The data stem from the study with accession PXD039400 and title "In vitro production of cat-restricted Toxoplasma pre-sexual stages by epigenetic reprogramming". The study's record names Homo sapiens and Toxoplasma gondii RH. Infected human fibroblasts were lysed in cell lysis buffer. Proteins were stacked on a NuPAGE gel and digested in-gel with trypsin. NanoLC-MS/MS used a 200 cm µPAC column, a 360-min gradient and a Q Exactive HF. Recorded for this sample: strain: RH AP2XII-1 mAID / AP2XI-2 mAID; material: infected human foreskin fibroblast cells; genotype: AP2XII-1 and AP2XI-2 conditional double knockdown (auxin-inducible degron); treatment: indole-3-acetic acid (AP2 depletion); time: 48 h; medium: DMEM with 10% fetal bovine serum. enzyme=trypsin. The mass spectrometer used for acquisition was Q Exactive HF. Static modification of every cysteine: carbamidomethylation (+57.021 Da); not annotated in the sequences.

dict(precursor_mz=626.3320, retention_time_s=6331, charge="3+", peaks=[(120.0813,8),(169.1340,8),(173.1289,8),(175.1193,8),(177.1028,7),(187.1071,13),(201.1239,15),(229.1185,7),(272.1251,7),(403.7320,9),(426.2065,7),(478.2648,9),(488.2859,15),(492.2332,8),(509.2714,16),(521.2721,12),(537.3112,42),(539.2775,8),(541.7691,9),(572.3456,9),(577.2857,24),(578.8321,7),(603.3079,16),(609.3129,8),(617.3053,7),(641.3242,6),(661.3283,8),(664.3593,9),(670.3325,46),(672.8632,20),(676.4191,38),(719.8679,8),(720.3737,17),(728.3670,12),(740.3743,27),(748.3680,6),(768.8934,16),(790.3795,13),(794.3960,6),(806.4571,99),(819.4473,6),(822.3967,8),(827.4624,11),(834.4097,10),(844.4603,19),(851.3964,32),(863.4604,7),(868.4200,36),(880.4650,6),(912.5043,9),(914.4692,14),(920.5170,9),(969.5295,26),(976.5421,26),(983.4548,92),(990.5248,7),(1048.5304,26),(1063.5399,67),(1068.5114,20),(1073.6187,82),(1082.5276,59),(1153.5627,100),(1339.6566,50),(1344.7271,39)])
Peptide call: EVLPVSVAVDQHDEAIR
Match probability: 99%
Chemical formula: C81H133N23O28 | Monoisotopic mass: 1875.9690 Da | Error: +2.7 ppm | Explained intensity: 42% | Backbone bonds with an ion: 11 of 16 | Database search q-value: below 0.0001 | Residues whose order the peaks leave open: E1-V2, L3-P4, S6-V7, E14-I16
Interpreted peaks:
mz,ion
175.1193,y1+
187.1071,int. VS
201.1239,a2+
229.1185,b2+
426.2065,y7-NH3++
488.2859,y4+
492.2332,y8++
541.7691,y9++
577.2857,y10++
603.3079,y5+
661.3283,y12-H2O++
670.3325,y12++
719.8679,y13++
740.3743,y6+
851.3964,y7-NH3+
868.4200,y7+
983.4548,y8+
1082.5276,y9+
1153.5627,y10+
1339.6566,y12+